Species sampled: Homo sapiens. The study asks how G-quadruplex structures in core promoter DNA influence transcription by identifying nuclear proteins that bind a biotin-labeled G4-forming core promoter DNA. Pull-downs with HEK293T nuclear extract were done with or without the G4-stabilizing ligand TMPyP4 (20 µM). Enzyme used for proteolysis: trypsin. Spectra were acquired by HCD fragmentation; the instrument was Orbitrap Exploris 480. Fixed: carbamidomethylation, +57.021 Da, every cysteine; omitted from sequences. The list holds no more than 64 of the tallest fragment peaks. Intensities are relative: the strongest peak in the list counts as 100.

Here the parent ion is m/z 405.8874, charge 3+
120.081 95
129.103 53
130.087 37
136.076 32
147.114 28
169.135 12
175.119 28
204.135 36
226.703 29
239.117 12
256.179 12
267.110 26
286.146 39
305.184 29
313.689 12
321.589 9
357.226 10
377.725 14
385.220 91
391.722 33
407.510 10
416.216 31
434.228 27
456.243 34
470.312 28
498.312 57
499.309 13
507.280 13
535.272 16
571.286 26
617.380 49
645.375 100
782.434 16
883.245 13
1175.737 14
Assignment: RVEIFHETGK, probability 99%
Mods: none
Monoisotopic mass: 1214.6408 Da
Precursor error: -0.3 ppm
Intensity explained: 82%
Cleavages seen: 8 of 9
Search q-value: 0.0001
From protein: WD repeat-containing protein 76 (WDR76, Q9H967)
Taxon: Homo sapiens
Matched peaks: 120.081 imm(F), 129.103 y1-H2O, 130.087 y1-NH3, 147.114 y1, 204.135 y2, 239.117 internal HE-CO, 256.179 b2, 267.110 internal HE, 286.146 y5^2+, 305.184 y3, 357.226 a3, 385.220 b3, 391.722 b6^2+, 416.216 y4-H2O, 434.228 y4, 456.243 b7^2+, 470.312 a4, 498.312 b4, 535.272 b9^2+, 571.286 y5, 617.380 a5, 645.375 b5, 782.434 b6